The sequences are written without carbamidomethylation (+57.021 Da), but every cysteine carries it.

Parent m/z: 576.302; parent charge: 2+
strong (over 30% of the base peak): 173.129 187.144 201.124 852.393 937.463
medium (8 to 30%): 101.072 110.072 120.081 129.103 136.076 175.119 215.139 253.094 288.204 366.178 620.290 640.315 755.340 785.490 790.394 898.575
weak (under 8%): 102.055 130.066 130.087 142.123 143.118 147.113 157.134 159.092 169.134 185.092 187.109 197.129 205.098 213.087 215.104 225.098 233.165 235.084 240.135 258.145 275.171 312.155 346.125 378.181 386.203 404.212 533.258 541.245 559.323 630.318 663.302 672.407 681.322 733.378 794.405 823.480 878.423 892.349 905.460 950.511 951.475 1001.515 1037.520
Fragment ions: {"147.113": "y1+", "275.171": "y2+", "404.212": "y3+", "533.258": "y4+", "620.290": "y5+", "733.378": "y6+", "790.394": "y7+", "937.463": "y8+", "215.139": "b2+", "129.103": "y1-H2O+", "130.087": "y1-NH3+", "258.145": "y2-NH3+", "386.203": "y3-H2O+", "197.129": "b2-H2O+", "187.144": "a2+", "173.129": "int(LS-CO)", "201.124": "int(LS)", "205.098": "int(FG)", "346.125": "int(SEE)", "101.072": "Imm-Q", "102.055": "Imm-E", "120.081": "Imm-F"}
Sequence: TIFGLSEEQK
Confidence: high, 99%
Other contenders: none in contention
Formula: C51H82N12O18; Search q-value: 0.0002; Protein match: Intraflagellar transport protein 140 (Tb10.61.2260, Q388F5); Protein positions: 248-257; Observed mass: 1150.589 Da

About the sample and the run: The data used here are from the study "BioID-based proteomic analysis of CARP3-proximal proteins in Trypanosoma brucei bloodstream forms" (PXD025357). Sample origin: Trypanosoma brucei. The sample: material: cells; time: bloodstream form. Peptides were produced with trypsin as the protease. Data acquired on Q Exactive. Note that fragments of known charge are reported as if singly charged.